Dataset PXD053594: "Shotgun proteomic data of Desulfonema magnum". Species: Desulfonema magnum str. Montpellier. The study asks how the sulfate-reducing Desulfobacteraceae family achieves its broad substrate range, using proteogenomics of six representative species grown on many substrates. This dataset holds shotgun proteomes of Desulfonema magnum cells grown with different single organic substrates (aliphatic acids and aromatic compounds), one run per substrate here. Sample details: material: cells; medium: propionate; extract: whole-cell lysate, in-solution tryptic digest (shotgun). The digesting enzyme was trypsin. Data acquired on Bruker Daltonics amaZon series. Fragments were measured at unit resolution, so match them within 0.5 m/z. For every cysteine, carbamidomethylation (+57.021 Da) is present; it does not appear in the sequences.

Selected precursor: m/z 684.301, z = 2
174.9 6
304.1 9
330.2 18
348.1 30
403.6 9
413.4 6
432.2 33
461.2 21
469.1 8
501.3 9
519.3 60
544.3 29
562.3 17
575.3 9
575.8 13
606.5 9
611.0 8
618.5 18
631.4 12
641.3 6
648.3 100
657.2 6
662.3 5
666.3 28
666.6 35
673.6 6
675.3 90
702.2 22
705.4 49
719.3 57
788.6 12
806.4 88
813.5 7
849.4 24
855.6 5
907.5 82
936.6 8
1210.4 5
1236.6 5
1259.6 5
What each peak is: 304.1: y2 +ER | 432.2: y3 +Q | 519.3: y4 +S | 648.3: y5 +E | 719.3: y6 +A | 806.4: y7 +S | 403.6: y7(2+) | 907.5: y8 +T | 575.3: y10(2+) +EI | 1236.6: y11 +S | 348.1: b3 +MSE | 461.2: b4 +I | 562.3: b5 +T | 849.4: b8 +SAE | 936.6: b9 +S | 501.3: y4-H2O | 330.2: b3-H2O | 544.3: b5-H2O | 631.4: b6-H2O or y5-NH3 | 702.2: b7-H2O or y6-NH3 | 675.3: prec-H2O(2+)
Putative IDs:
#1 MSEITSAESQER, 0.99
Mods: none
Formula: C53H90N16O24S
Calculated monoisotopic mass: 1366.6035 Da
Matched intensity: 75%
Cleavages seen: 10 of 11